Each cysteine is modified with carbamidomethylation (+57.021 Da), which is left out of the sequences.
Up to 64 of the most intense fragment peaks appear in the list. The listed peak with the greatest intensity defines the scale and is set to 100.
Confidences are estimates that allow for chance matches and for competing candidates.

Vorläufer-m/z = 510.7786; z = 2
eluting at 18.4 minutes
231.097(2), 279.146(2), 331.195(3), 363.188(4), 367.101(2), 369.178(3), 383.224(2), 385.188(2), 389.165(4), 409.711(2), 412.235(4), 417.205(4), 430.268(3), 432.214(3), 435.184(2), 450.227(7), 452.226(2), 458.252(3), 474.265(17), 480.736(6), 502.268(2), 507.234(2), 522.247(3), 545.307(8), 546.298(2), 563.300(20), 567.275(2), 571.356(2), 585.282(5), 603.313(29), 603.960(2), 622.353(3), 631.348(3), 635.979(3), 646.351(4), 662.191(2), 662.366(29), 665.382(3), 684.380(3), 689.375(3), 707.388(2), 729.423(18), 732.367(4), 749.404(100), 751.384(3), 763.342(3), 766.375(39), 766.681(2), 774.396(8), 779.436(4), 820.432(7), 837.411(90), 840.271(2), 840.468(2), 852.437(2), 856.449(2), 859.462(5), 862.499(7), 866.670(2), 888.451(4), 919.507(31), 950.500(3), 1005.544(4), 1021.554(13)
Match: TGLSVLSSEK
Confidence: high
Elemental formula: C43H77N11O17
Precursor neutral mass: 1019.543 Da
Order not shown by the fragments: S8-K10
Annotation:
* 363.188 = y3
* 450.227 = y4
* 563.300 = y5
* 662.366 = y6
* 749.404 = y7
* 862.499 = y8
* 919.507 = y9
* 458.252 = b5
* 571.356 = b6
* 432.214 = y4-H2O
* 732.367 = y7-NH3
* 856.449 = b9-H2O
* 430.268 = a5
* 502.268 = precursor-NH3++

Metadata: The sample originates from Phytophthora nicotianae. The sample: material: zoospore cell body membrane fraction; time: zoospore stage; medium: V8 liquid medium, then 2% water agar for 7 days, zoospores released in water; extract: membrane-enriched (Mem-PER), SDS-PAGE gel band in-gel tryptic digest. The peptides result from digestion with trypsin. Measurements were performed with timsTOF Pro as the instrument.